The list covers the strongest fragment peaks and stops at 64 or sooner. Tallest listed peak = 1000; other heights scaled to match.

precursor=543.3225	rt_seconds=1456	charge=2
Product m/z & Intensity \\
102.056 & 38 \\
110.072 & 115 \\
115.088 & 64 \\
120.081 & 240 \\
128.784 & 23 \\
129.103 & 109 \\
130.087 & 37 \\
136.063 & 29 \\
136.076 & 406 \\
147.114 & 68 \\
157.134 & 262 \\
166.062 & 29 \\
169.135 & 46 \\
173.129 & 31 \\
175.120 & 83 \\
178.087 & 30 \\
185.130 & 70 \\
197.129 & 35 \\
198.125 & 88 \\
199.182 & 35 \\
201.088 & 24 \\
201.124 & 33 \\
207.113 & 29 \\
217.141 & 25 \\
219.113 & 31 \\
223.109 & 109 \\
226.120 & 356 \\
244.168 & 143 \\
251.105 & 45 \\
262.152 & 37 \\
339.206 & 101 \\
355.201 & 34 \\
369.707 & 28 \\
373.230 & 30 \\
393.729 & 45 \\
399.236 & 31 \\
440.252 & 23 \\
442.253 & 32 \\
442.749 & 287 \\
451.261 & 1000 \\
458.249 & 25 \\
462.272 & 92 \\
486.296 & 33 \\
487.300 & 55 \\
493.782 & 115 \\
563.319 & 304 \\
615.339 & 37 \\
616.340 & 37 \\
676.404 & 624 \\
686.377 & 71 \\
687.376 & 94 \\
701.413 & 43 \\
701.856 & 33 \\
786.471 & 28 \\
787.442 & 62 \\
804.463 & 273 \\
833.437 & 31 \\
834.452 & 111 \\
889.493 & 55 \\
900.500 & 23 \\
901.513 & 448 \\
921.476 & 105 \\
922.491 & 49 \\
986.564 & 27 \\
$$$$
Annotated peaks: a2 (157.134); int SL-CO (173.129); y1 (175.120); b2 (185.130); int PQ-CO (198.125); int SL (201.124); int PQ (226.120); y2 (262.152); int LPQ (339.206); y7-H2O^2 (393.729); int PQLT (440.252); y8-H2O^2 (442.253); y8-NH3^2 (442.749); y8^2 (451.261); y4 (462.272); y5 (563.319); y6 (676.404); y7-NH3 (787.442); y7 (804.463); y8 (901.513)
Best match: ALPQLTSLSR
Confidence: near certain, 99%
PTMs: none | Elemental formula: C47H84N14O15 | Backbone bonds with an ion: 7 of 9 | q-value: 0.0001 | Taxon: Acididesulfobacillus acetoxydans | Measured neutral mass: 1084.630 Da | Residues whose order the peaks leave open: A1-L2, S7-L8

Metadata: Source organism: Acididesulfobacillus acetoxydans. Sample conditions: strain: DSM 29876; material: cells; medium: anoxic basal medium with glycerol and yeast extract; time: mid-exponential phase; treatment: nitrate as electron acceptor (20 mM nitrate). Enzyme used for proteolysis: trypsin. Mass spectrometer: Orbitrap Exploris 480. Fragmentation method: HCD.